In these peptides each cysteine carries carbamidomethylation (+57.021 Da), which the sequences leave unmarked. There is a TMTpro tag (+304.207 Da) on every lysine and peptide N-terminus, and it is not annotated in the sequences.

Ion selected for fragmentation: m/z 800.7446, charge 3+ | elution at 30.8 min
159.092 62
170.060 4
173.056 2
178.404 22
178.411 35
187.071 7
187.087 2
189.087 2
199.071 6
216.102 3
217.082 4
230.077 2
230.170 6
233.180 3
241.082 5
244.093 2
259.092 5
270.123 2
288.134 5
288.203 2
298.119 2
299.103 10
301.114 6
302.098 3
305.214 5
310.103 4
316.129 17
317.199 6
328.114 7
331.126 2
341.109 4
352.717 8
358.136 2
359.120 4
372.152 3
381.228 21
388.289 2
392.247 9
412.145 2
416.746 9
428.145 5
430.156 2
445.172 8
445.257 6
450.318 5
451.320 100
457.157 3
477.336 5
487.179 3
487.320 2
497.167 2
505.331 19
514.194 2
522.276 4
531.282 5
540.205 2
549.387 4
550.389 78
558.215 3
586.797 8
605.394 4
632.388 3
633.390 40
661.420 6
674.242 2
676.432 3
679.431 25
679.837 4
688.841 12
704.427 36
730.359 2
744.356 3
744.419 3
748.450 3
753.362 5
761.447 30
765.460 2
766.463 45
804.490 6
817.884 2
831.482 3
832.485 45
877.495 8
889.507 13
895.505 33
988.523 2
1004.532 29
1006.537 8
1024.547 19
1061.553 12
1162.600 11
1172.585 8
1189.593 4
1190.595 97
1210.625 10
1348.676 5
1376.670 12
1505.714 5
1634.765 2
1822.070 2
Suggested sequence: SIQAGAGDGEWEESEVK
Conf.: 0.99
Backbone bonds with an ion: 16 of 16
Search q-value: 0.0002
Measured neutral mass: 2399.212 Da
Stretches of unproven order: none
Peaks accounted for: 159.092 (imm. W), 173.056 (internal GD), 187.071 (internal GE), 189.087 (internal ES-CO), 199.071 (internal ES-H2O), 217.082 (internal ES), 230.077 (internal GDG), 241.082 (internal EE-H2O), 244.093 (internal AGD), 259.092 (internal EE), 288.134 (internal EW-CO), 298.119 (internal EW-H2O), 301.114 (internal GAGD), 302.098 (internal DGE), 305.214 (whole tag), 316.129 (internal EW), 359.120 (internal GDGE), 392.247 (b1), 445.172 (internal EWE), 451.320 (y1), 477.336 (a2), 487.320 (b2-H2O), 505.331 (b2), 550.389 (y2), 605.394 (a3), 633.390 (b3), 661.420 (y3-H2O), 676.432 (a4), 679.431 (y3), 704.427 (b4), 744.419 (b5-NH3), 748.450 (y4-H2O), 761.447 (b5), 766.463 (y4), 804.490 (a6), 832.485 (b6), 877.495 (y5-H2O), 889.507 (b7), 895.505 (y5), 1004.532 (b8), 1006.537 (y6-H2O), 1024.547 (y6), 1061.553 (b9), 1162.600 (a10), 1172.585 (b10-H2O), 1190.595 (b10), 1210.625 (y7), 1348.676 (a11), 1376.670 (b11), 1505.714 (b12), 1634.765 (b13)

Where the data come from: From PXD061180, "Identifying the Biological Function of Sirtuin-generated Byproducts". Sample from Homo sapiens. Conditions of this sample: strain: HCT116; material: cell lysate; extract: soluble fraction after 48-58 °C heat gradient; multiplexed treatments: water control, O-acetyl-ADP-ribose, ADP-ribose, nicotinamide, NAD, AMP (1 mM each). enzyme=trypsin. The spectra come from Orbitrap Fusion Lumos, and fragmentation was by HCD.